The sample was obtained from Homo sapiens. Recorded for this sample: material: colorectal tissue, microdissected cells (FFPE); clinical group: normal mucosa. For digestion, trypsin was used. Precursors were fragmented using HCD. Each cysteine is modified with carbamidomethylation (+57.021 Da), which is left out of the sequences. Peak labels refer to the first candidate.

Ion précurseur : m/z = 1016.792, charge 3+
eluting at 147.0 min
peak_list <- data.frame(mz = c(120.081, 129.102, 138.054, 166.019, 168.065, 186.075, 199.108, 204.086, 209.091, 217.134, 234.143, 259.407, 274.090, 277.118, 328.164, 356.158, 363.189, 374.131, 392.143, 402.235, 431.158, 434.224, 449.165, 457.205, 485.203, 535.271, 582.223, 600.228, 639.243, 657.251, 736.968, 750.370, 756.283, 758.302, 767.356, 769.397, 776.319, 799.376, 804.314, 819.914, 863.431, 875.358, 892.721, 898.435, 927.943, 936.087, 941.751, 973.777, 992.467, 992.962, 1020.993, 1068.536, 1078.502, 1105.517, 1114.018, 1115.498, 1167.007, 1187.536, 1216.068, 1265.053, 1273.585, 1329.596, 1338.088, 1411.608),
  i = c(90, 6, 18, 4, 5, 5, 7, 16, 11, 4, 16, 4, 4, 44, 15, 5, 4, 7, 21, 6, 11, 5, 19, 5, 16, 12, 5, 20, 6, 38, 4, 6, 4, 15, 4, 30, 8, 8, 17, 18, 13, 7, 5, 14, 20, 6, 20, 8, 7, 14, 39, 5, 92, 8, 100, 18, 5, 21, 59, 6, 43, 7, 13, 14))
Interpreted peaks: y21^2 (1114.018); y20^2 (1078.502); imm F (120.081); y23^2 (1216.068); internal FE (277.118); y24^2 (1273.585); y19^2 (1020.993); b6-H2O (657.251); y14^2 (769.397); y22^2 (1187.536); internal FED (392.143); y17^2 (927.943); b5-H2O (600.228); internal FEDG (449.165); y15^2 (819.914); b7-H2O (804.314); b4-H2O (485.203); y2 (234.143); y8 (898.435); y18^2 13C (992.962); y26^2 (1411.608); y25^2 (1338.088); y16^2 (863.431); y5 (535.271); b2-H2O (209.091); y21-NH3^2 (1105.517); y7 (799.376); y27^3 (973.777); y18^2 (992.467); a2 (199.108); internal FED-H2O (374.131); y25-NH3^2 (1329.596); b8-H2O (875.358); y24-NH3^2 (1265.053); y1-H2O (129.102); y10 (1068.536); b3-H2O (356.158); b22-H2O^2 (1167.007); y4 (434.224); y3 (363.189)
Interpretation: EPFEDGFAN[Deamidated]GEESTPTRDAVVTYTAESK [secure]
PTMs: deamidation on N9
Elemental formula: C131H194N32O52
Calculated mass: 3047.3520 Da
Matched intensity: 82%
Bond coverage: 21 of 27
Source protein: Solute carrier family 12 member 2 (SLC12A2, P55011)
Location: 253-280
Protein's organism: Homo sapiens
Order taken from the database: P15-D18, A19-V20, T22-Y23, S27-K28